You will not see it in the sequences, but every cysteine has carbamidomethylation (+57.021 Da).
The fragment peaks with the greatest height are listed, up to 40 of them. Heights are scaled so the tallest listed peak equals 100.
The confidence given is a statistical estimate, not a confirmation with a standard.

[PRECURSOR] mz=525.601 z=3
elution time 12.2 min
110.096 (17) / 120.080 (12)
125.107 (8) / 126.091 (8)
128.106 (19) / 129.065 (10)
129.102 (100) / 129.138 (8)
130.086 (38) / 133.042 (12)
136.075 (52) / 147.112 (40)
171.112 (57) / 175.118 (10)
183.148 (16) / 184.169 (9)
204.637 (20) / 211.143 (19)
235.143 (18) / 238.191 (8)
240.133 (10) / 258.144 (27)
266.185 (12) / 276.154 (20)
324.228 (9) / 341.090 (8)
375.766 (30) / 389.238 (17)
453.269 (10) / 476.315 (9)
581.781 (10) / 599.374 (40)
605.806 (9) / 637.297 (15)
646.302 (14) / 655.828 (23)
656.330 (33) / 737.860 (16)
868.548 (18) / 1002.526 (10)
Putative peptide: [Acetyl]-LKECCDKPLLEK (probable)
Formula: C67H115N17O22S2
Theoretical neutral mass: 1573.7844 Da
Explained intensity: 48%
Species: Bos taurus
Precursor neutral mass: 1573.781 Da
Peak annotations: a1 128.106, y1-18 129.102, y1-17 130.086, imm C(cam) 133.042, y1 147.112, y2-18 258.144, b2-18 266.185, y2 276.154, internal-PLL 324.228, y3 389.238, internal-PLLE 453.269, y9^2 581.781, y5 599.374, y10-18^2 637.297, y10^2 646.302, y8 1002.526

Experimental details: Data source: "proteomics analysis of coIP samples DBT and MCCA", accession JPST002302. The biological material was derived from Mus musculus. Recorded for this sample: treatment: anti-DBT antibody pull-down. Digestion: trypsin. Data were collected with HCD fragmentation on Q Exactive.